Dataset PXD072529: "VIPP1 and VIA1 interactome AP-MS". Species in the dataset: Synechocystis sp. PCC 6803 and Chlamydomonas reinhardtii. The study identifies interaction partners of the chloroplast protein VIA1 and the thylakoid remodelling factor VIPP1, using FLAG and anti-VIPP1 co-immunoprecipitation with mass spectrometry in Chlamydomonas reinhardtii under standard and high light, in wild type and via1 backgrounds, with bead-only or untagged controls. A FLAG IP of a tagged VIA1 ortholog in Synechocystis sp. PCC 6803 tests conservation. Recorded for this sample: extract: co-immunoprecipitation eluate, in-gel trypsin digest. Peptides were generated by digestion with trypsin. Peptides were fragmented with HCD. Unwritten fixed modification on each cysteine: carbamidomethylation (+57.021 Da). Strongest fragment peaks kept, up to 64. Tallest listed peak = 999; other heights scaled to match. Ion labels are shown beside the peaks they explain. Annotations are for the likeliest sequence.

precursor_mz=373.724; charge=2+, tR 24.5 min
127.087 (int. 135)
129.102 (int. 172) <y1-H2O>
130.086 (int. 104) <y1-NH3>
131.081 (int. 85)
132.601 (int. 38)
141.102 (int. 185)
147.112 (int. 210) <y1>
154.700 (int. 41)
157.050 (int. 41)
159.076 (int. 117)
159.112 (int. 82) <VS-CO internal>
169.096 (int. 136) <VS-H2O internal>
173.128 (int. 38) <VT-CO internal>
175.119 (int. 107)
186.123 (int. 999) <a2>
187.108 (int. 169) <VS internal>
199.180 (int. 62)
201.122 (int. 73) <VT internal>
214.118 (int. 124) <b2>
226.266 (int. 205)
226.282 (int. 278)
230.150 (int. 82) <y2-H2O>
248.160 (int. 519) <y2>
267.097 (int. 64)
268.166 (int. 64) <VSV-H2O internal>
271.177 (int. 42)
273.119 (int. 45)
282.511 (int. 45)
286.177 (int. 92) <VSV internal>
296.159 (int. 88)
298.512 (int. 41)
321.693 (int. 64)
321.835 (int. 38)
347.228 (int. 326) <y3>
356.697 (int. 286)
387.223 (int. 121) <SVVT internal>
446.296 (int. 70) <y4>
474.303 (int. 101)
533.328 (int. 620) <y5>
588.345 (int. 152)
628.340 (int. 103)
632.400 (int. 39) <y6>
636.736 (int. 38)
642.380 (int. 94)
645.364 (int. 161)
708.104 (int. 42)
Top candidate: NVSVVTK - 99%
Share of listed intensity explained: 60%
Backbone bonds with an ion: 6 of 6
Protein match: DNA-directed RNA polymerase subunit (rpoC1, A0A218N8D6)
Location: 1399-1405
Taxon: Chlamydomonas reinhardtii
Neutral mass: 745.433 Da
Order not shown by the fragments: none